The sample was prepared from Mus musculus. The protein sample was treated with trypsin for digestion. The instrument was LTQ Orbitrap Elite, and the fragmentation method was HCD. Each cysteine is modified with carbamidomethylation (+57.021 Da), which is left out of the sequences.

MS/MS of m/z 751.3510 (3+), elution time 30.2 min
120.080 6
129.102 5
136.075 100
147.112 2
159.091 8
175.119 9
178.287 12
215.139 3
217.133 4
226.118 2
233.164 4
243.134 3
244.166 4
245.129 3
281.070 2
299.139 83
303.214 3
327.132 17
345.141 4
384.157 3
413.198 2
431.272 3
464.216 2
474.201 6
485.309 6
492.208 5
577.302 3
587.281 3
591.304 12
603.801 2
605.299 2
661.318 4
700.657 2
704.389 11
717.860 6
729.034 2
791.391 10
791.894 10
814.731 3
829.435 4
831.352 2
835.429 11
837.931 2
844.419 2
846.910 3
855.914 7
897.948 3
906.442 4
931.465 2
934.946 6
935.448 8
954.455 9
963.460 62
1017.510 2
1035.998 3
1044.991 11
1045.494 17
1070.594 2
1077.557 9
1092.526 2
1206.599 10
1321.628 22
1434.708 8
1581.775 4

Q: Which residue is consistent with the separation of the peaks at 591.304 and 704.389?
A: Measured gap 113.085 versus residue mass 113.084: a match to leucine or isoleucine (L/I).

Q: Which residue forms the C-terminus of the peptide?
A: Residue: arginine (R).

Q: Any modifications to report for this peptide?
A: No.

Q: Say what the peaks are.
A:
120.080  imm F
136.075  imm Y
175.119  y1+
215.139  int(EL-CO)
243.134  int(EL)
299.139  a2+
303.214  y2+
327.132  b2+
345.141  int(GGTE)
384.157  b3+
431.272  y3+
591.304  y4+
603.801  y9++
661.318  y10++
704.389  y5+
717.860  y11++
791.391  y12++
791.894  y12++ M+1
835.429  y6+
846.910  y13-H2O++
855.914  y13++
906.442  y14++
934.946  y15++
935.448  y15++ M+1
954.455  y16-H2O++
963.460  y16++
1035.998  y17-H2O++
1044.991  y17++
1045.494  y17++ M+1
1077.557  y8+
1206.599  y9+
1321.628  y10+
1434.708  y11+
1581.775  y12+

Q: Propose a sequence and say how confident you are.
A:
  YYGGTEFIDELEMLCQKR - 0.99

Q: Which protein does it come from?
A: Serine hydroxymethyltransferase, cytosolic (Shmt1, P50431), residues 76 to 93.

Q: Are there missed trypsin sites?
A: The count is 1, after K17.